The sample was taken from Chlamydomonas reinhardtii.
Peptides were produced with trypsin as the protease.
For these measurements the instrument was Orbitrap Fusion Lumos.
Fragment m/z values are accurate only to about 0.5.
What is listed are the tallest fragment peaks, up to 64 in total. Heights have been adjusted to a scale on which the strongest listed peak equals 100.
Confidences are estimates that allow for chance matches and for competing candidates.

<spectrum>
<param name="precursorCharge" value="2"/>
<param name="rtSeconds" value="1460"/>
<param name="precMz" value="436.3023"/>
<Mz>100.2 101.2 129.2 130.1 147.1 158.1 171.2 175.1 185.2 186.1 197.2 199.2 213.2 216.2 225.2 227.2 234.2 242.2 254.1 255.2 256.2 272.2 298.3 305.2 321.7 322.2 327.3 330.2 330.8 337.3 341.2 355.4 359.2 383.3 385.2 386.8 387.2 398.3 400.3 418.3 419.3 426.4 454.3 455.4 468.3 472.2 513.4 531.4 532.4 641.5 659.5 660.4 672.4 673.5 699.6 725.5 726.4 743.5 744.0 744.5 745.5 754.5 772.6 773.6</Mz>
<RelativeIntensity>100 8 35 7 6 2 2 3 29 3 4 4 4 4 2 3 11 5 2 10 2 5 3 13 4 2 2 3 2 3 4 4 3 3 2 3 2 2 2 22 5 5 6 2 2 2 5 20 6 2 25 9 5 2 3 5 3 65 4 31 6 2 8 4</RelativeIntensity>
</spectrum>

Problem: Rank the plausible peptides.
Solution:
#1 VLKILASK (very strong)

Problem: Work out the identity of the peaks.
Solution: y1 = 147.1 | y2 = 234.2 | y3 = 305.2 | y4 = 418.3 | y5 = 531.4 | y6 = 659.5 | y7 = 772.6 | b2 = 213.2 | b3 = 341.2 | b4 = 454.3 | b7 = 725.5 | y1-H2O = 129.2 | y2-H2O = 216.2 | y4-H2O = 400.3 | y5-H2O = 513.4 | y6-H2O = 641.5 | a2 = 185.2 | a4 = 426.4 | y4 isotope = 419.3 | b4 isotope = 455.4 | y5 isotope = 532.4 | y6 isotope = 660.4 | b7 isotope = 726.4 | y7 isotope = 773.6

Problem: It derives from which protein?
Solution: Small ribosomal subunit protein uS2c (rps2-1, O47027), residues 73 to 80 (other genes whose proteins hold it: 1).